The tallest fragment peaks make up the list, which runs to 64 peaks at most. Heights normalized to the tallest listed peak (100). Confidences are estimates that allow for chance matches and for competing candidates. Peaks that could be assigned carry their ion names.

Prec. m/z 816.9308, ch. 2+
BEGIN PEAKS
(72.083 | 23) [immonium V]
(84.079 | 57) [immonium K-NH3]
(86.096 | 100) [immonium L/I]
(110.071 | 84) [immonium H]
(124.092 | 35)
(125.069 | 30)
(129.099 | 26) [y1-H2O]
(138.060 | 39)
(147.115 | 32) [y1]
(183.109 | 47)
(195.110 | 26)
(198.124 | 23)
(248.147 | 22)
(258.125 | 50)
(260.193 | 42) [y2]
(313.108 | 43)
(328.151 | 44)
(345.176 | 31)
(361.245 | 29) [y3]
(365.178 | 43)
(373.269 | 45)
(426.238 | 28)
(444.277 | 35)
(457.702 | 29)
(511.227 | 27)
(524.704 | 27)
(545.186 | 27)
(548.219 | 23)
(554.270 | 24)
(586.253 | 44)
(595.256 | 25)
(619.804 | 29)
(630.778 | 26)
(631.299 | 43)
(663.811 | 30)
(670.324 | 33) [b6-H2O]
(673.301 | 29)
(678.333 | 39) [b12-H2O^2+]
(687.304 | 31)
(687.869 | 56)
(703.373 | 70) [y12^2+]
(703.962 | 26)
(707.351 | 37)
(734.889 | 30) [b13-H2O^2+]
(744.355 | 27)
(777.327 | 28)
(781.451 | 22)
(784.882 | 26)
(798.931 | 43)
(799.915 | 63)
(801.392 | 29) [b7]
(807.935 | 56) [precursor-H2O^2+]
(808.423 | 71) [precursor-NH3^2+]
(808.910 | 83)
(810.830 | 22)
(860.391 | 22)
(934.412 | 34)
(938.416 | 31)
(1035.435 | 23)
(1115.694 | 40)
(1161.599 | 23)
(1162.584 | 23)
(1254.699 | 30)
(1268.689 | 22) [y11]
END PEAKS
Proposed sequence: QVHADHLQETITLK
Certainty: 80%

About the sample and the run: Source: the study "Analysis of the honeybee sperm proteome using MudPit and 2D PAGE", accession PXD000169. The sample comes from Apis mellifera. Experimental condition: material: sperm; time: adult male, 2-3 weeks after emergence; method: MudPIT, strong cation exchange then C18, Agilent QTOF. The proteins were cleaved with trypsin.